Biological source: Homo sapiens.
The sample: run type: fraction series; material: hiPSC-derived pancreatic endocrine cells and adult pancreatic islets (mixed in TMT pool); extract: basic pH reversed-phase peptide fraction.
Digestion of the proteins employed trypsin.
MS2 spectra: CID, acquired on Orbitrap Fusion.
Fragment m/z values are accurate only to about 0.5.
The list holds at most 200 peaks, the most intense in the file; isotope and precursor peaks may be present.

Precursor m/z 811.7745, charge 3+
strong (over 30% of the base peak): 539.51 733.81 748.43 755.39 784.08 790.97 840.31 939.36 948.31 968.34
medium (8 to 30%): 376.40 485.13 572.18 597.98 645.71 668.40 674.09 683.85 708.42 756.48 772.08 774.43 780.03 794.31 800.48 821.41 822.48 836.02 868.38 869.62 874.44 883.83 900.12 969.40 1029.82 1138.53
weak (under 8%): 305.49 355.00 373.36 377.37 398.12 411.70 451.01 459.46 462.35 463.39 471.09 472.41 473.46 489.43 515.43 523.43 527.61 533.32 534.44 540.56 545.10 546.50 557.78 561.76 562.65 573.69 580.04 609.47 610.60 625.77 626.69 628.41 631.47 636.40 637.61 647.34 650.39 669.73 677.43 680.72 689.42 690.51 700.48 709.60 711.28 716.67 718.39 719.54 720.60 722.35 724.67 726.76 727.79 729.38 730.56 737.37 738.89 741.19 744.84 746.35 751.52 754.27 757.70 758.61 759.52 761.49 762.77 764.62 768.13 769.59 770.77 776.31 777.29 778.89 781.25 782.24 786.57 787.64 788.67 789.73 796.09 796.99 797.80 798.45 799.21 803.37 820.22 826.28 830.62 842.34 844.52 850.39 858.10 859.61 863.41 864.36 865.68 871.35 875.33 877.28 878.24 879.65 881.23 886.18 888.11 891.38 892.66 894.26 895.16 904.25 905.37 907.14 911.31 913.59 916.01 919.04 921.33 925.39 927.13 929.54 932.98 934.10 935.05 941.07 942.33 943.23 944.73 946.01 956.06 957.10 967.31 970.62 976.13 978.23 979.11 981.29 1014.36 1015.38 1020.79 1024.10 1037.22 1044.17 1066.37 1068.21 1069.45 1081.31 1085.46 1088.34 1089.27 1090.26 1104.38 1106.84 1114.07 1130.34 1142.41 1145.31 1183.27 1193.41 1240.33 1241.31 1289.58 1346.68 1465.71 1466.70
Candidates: {"(+229.16)-LEHVIFPGAGDEAISEYK(+229.16)": 0.99}
Elemental formula: C106[13C]8H175N23[15N]2O33 | Mass error: +1.0 ppm | Cleavages seen: 10 of 17 | Protein match: Dedicator of cytokinesis protein 1 (DOCK1, Q14185) | Location: 462-479 | Taxon: Homo sapiens | Observed mass: 2432.302 Da
Fragment assignments: y1 376.40, y1 13C 377.37, b6^2+ 485.13, y2 539.51, y2 13C 540.56, y3 668.40, b11^2+ 683.85, b4 708.42, b4 13C 709.60, y12^2+ 733.81, y4 755.39, y4 13C 756.48, b13-H2O^2+ 774.43, b5 821.41, b5 13C 822.48, b14^2+ 840.31, y5 868.38, b15-H2O^2+ 874.44, b15^2+ 883.83, y6 939.36, b16^2+ 948.31, b6 968.34, b6 13C 969.40, b17^2+ 1029.82, y12 1465.71, y12 13C 1466.70